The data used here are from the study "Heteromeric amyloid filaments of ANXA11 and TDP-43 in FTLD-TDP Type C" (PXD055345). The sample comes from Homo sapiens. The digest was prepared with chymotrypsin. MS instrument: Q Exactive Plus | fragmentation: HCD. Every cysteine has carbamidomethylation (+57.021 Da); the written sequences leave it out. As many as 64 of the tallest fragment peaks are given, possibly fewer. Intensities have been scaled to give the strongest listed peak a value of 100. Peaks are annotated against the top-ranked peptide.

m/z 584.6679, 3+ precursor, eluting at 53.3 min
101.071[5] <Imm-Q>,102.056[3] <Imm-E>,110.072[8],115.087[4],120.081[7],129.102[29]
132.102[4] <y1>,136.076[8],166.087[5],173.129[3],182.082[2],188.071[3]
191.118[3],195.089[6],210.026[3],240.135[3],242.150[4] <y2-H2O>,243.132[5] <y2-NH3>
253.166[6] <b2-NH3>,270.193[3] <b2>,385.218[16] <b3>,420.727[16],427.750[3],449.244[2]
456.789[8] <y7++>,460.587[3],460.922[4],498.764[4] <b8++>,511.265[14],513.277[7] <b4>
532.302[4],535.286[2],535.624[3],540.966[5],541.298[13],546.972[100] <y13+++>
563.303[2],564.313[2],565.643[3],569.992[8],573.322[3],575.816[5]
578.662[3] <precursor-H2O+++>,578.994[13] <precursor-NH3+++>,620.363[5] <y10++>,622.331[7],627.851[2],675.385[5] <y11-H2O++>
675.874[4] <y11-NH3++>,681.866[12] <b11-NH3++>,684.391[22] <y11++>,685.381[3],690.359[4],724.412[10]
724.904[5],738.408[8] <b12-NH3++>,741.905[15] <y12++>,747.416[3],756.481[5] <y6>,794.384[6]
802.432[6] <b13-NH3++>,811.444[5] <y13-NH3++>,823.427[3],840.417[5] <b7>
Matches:
- IRDQPTERQVRIQL [probable, 90%]
Mods: none
Chemical formula: C74H130N26O23
Calculated mass: 1750.9802 Da
Precursor mass error: +0.9 ppm
Backbone bonds with an ion: 7 of 13
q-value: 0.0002
Organism: Homo sapiens
Neutral mass: 1750.982 Da
Order not shown by the fragments: P5-E7, Q9-Q13